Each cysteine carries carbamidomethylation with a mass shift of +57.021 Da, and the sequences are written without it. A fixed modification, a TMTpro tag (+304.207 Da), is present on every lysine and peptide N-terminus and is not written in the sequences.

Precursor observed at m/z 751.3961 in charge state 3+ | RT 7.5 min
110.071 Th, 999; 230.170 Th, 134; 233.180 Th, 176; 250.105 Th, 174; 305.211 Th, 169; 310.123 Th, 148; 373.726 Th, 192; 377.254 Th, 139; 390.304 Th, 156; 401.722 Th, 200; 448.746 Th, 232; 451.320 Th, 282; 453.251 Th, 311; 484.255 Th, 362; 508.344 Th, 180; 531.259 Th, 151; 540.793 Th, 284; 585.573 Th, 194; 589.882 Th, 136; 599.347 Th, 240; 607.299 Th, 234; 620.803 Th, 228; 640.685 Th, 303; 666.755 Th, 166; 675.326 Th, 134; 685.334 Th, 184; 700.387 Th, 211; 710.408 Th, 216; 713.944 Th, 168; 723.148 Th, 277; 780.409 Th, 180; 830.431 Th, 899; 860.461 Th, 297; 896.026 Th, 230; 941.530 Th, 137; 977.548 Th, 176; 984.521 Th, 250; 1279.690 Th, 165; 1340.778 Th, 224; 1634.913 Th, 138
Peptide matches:
  FNYTHICAGASAFGK [99%]
Chemical formula: C90[13C]14H156N22[15N]4O27S
Monoisotopic mass: 2251.1705 Da
Precursor error: -1.8 ppm
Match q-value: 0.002
Precursor neutral mass: 2251.166 Da
Peptide ends: one end was not made by the enzyme
Order taken from the database: F1-T4, G9-F13
Peaks accounted for:
Imm-H 110.071
y1+ 451.320
b5++ 484.255
y2+ 508.344
b6++ 540.793
b7++ 620.803
b4+ 830.431
y7+ 941.530

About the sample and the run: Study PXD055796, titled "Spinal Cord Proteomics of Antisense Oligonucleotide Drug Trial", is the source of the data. The sample derives from Homo sapiens. Recorded for this sample: run type: fraction series; material: spinal cord tissue; extract: high-pH reversed-phase peptide fraction; fraction: 28. Enzyme used for proteolysis: trypsin. Spectra from Orbitrap Astral, fragmentation method HCD.